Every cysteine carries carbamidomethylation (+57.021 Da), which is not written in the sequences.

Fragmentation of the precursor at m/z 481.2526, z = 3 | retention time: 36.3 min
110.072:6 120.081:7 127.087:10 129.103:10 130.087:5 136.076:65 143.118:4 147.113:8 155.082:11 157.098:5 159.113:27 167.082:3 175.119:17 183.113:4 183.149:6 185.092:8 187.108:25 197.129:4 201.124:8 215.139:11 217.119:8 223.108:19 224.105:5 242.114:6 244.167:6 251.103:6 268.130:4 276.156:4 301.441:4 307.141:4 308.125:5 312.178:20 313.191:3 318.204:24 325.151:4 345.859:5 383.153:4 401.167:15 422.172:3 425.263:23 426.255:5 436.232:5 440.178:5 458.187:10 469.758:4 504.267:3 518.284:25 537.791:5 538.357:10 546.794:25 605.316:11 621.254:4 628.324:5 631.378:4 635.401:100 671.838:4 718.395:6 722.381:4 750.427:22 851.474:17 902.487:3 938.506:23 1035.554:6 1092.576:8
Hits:
1. VSYGPSTDPLIHR - 99%
Modified residues: none | Precursor error: -0.1 ppm | Bond coverage: 11 of 12 | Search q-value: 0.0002 | Observed mass: 1440.736 Da | Order not fixed by the main ion series: P9-L10
Peak identities: 175.119 = y1, 312.178 = y2, 425.263 = y3, 635.401 = y5, 318.204 = y5²⁺, 750.427 = y6, 851.474 = y7, 938.506 = y8, 469.758 = y8²⁺, 1035.554 = y9, 518.284 = y9²⁺, 1092.576 = y10, 546.794 = y10²⁺, 628.324 = y11²⁺, 671.838 = y12²⁺, 187.108 = b2, 537.791 = y10-H2O²⁺, 159.113 = a2, 127.087 = internal-GP-CO, 155.082 = internal-GP, 157.098 = internal-PS-CO, 167.082 = internal-PS-H2O, 185.092 = internal-PS, 223.108 = internal-SY-CO, 224.105 = internal-GPS-H2O, 242.114 = internal-GPS, 251.103 = internal-SY, 308.125 = internal-SYG, 401.167 = internal-PSTD, 110.072 = Imm-H, 136.076 = Imm-Y

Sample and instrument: Sample organism: Danio rerio. Experimental condition: material: gastrointestinal tract. Digestion protease: trypsin. The measurements used Q Exactive HF as the mass spectrometer and HCD for fragmentation.